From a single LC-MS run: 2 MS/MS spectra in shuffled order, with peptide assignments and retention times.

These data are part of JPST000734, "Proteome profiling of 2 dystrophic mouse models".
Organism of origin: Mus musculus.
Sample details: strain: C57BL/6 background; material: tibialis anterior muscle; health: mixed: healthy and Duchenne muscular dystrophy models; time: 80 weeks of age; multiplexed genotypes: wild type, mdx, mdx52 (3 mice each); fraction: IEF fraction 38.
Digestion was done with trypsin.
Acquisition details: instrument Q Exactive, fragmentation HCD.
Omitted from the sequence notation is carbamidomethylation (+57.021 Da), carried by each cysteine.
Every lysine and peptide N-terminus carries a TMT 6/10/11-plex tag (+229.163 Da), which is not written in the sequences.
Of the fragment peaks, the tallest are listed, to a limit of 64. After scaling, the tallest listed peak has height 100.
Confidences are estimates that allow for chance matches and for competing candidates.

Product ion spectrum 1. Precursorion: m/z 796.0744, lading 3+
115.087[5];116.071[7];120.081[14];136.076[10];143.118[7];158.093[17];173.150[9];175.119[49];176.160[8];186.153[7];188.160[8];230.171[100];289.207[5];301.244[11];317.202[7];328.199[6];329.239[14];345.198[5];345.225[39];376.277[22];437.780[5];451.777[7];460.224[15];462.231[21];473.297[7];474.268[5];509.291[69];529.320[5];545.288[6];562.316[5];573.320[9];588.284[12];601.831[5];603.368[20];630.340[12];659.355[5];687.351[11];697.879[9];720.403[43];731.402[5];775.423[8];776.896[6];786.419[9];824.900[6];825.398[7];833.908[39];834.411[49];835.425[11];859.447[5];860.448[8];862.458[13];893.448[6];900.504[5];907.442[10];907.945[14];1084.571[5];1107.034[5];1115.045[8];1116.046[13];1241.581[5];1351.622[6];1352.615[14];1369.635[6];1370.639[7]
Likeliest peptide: SNNKDQGGYEDFVEGLR 0.99
Interpreted peaks: 230.171 is intact tag; 509.291 is b5^2+; 834.411 is b11^2+ isotope; 175.119 is y1; 720.403 is y6; 833.908 is b11^2+; 345.225 is y3; 158.093 is y1-17; 120.081 is Imm-F; 907.945 is b12^2+ isotope; 1352.615 is y12-17; 630.340 is b8^2+; 835.425 is y7; 136.076 is Imm-Y; 907.442 is b12^2+; 573.320 is b6^2+; 825.398 is b11-17^2+; 317.202 is b1; 451.777 is b4^2+; 1370.639 is y12 isotope; 824.900 is b11-18^2+; 328.199 is y3-17; 1369.635 is y12; 1351.622 is y12-18; 545.288 is b3; 1241.581 is y11; 601.831 is b7^2+; 289.207 is a1; 474.268 is y4
tR = 42.1 min

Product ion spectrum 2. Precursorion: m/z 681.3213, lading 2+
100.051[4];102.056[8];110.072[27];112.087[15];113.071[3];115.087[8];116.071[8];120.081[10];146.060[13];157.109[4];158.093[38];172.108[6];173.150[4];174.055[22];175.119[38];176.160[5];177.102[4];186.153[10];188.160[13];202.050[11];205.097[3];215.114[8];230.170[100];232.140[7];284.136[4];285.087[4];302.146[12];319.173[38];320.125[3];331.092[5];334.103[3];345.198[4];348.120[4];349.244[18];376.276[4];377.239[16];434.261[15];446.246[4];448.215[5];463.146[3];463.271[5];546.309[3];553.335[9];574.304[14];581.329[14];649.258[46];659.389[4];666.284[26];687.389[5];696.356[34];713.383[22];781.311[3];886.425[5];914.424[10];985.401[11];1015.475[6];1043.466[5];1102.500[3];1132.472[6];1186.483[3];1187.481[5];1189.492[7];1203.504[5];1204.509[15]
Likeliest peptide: FGFDW[+31.9898]ESGR 0.90
Interpreted peaks: 230.170 is intact tag; 649.258 is y5-17; 319.173 is y3; 158.093 is y1-17; 175.119 is y1; 696.356 is b4; 666.284 is y5; 349.244 is a1; 377.239 is b1; 434.261 is b2; 112.087 is Imm-R-17; 581.329 is b3; 302.146 is y3-17; 985.401 is y8; 120.081 is Imm-F; 914.424 is b5; 553.335 is a3; 215.114 is y2-17; 102.056 is Imm-E; 232.140 is y2; 1015.475 is a6; 1043.466 is b6; 886.425 is a5; 448.215 is y4; 157.109 is y1-18; 348.120 is int W[+31.9898]E; 177.102 is int GF-28; 781.311 is y6; 463.146 is int DW[+31.9898]E; 320.125 is int GFD; 205.097 is int GF; 334.103 is int DW[+31.9898]
tR = 48.4 min